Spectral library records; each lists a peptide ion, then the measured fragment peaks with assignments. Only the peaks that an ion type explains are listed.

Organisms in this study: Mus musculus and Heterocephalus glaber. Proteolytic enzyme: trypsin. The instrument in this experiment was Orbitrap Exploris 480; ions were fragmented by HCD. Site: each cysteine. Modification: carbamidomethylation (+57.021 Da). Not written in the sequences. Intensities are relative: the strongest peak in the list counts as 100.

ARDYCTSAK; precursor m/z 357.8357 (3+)
(129.103,47) y1-H2O
(130.087,25) y1-NH3
(133.043,35) imm. C(cam)
(136.076,68) imm. Y
(147.113,28) y1
(211.120,13) b2-NH3
(218.151,26) y2
(228.145,14) b2
(305.181,38) y3
(343.173,100) b3
(406.230,68) y4
(478.241,27) a4
(506.238,53) b4
(566.267,14) y5
(666.270,10) b5
How sure: 0.99

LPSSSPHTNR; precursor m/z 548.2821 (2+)
(175.119,28) y1
(491.739,100) y9++
(624.322,66) y5
(711.345,27) y6
(798.379,27) y7
(885.416,99) y8
(982.483,30) y9
How sure: 0.99

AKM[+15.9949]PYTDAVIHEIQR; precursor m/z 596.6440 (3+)
(110.072,22) imm. H
(136.076,20) imm. Y
(200.139,73) b2
(215.139,44) int EI-CO
(233.129,23) int PY-CO
(243.135,45) int EI
(261.124,18) int PY
(283.177,27) b3-CH4SO
(341.685,25) y5++
(347.176,29) b3
(416.264,18) y3
(477.199,20) int PYTD
(483.280,17) y8++
(545.305,45) y4
(548.240,15) int PYTDA
(591.319,25) y10++
(647.309,15) int PYTDAV
(672.854,20) y11++
(682.364,100) y5
(721.374,73) y12++
(795.452,64) y6
(894.512,22) y7
(965.549,29) y8
(1080.582,27) y9
(1181.635,43) y10
How sure: 0.98

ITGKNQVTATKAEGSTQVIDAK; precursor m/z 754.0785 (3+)
(129.103,100) y1-H2O
(147.112,19) y1
(186.124,52) int GK
(187.145,23) a2
(218.151,52) y2
(333.178,40) y3
(446.263,29) y4
(514.299,19) b5
(624.350,20) b6-H2O
(682.703,24) y20+++
(716.386,26) y21+++
(716.724,38) y21+++ isotope
(760.408,23) y15++
(858.450,23) b17++
(918.492,45) y9
(930.997,36) y18++
(1023.543,32) y20++
(1029.516,21) y10-H2O
(1047.540,42) y10
(1118.571,71) y11
(1519.804,21) y15
How sure: 0.99

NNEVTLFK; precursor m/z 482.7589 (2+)
(120.081,37) imm. F
(129.102,99) y1-H2O
(130.087,34) y1-NH3
(147.113,59) y1
(212.066,28) b2-NH3
(215.140,16) int TL
(229.093,33) b2
(276.170,9) y2-H2O
(294.181,80) y2
(341.108,20) b3-NH3
(358.139,11) b3
(362.209,9) int TLF
(407.266,34) y3
(508.315,100) y4
(607.378,56) y5
(718.414,15) y6-H2O
(736.424,35) y6
(833.446,11) y7-NH3
(850.465,14) y7
How sure: 0.99